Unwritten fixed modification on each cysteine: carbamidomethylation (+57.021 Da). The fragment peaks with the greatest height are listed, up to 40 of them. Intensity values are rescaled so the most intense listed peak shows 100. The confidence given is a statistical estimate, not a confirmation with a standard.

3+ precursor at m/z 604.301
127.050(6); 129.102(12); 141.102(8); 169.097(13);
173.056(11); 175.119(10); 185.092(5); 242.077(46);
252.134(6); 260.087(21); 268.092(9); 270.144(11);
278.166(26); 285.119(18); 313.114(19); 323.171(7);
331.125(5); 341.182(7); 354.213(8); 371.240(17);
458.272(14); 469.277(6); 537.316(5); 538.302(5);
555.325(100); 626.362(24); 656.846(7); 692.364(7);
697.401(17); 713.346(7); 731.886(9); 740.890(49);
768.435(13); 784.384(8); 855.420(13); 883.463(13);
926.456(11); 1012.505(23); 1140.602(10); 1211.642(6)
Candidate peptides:
  GDSAPATAKEN[Deamidated]AAAPSPVR (0.99)
Modifications: deamidation on N11 | Monoisotopic mass: 1809.8857 Da | Cleavages seen: 16 of 18 | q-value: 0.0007 | Protein: Paralemmin-1 (PALM, O75781) | Location: 101-119 | Taxon: Homo sapiens
Peak identities: 141.102 = internal-AP-CO, 169.097 = internal-AP, 173.056 = b(2), 175.119 = y(1), 185.092 = internal-PS, 242.077 = b(3)-H2O, 252.134 = internal-PAT-H2O, 260.087 = b(3), 270.144 = internal-PAT, 278.166 = y(5) 2+, 313.114 = b(4)-H2O, 331.125 = b(4), 341.182 = internal-APAT, 354.213 = y(3)-NH3, 371.240 = y(3), 458.272 = y(4), 469.277 = internal-PATAK, 537.316 = y(5)-H2O, 538.302 = y(5)-NH3, 555.325 = y(5), 626.362 = y(6), 656.846 = y(13) 2+, 692.364 = y(14) 2+, 697.401 = y(7), 731.886 = y(15)-H2O 2+, 740.890 = y(15) 2+, 768.435 = y(8), 883.463 = y(9), 1012.505 = y(10), 1140.602 = y(11), 1211.642 = y(12)

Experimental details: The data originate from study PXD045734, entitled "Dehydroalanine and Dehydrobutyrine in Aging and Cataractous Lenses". In terms of species, the sample is from Homo sapiens. Sample conditions: material: lens fiber cells; extract: urea-insoluble fraction. Peptides were generated by digestion with trypsin. Fragmentation was carried out by HCD, with Q Exactive as the instrument.